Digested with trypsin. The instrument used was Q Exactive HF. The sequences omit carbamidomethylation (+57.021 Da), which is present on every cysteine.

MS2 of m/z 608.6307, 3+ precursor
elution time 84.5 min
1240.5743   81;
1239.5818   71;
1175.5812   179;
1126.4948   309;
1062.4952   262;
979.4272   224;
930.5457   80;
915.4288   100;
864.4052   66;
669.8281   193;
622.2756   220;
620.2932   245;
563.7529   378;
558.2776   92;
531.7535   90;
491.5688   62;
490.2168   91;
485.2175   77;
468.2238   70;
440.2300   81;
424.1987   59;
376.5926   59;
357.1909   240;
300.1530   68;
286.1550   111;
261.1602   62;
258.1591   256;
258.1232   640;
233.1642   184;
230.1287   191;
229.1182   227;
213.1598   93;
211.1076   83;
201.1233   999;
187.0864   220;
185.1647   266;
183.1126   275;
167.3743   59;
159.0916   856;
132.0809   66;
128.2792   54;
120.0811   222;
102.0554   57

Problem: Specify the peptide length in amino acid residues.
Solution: Residue count: 14.

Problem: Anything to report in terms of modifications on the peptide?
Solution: Yes, this peptide has oxidation on M13.

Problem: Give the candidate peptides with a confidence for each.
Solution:
* EVAWVIFDEIHYM[Oxidation]R, secure, 99%

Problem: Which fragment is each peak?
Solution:
485.22: y3
622.28: y4
864.41: y6
979.43: y7
490.22: y7^2
1126.49: y8
563.75: y8^2
1239.58: y9
620.29: y9^2
669.83: y10^2
229.12: b2
300.15: b3
558.28: y4-64
915.43: y7-64
1062.50: y8-64
531.75: y8-64^2
1175.58: y9-64
211.11: b2-18
468.22: b4-18
102.06: a1
201.12: a2
185.16: internal VI-28
213.16: internal VI
230.13: internal AW-28
233.16: internal IF-28
258.12: internal AW
258.16: internal WV-28
261.16: internal IF
286.16: internal WV
357.19: internal VAW
120.08: immonium F
159.09: immonium W
1240.57: y9 isotope

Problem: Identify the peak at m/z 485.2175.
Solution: It is y3 at m/z 485.2175: the last 3 residues (YMR), charge 1+.